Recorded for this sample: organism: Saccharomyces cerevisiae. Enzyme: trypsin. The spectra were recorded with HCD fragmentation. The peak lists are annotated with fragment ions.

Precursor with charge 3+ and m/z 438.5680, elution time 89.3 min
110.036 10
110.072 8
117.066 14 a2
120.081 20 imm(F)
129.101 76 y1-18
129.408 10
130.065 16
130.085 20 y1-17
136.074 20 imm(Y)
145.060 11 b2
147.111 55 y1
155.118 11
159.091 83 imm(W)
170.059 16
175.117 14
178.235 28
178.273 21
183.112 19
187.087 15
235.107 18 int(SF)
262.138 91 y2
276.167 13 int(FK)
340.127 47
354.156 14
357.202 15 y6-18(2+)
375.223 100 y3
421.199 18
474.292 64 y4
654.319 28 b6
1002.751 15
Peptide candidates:
1. GSFKYAWVLDK, 99%
Modifications: none | Elemental formula: C64H92N14O16 | Calculated mass: 1312.6816 Da | Matched intensity: 71% | Bond coverage: 6 of 10 | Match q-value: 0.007 | Residues the ladder does not order: G1-S2, F3-A6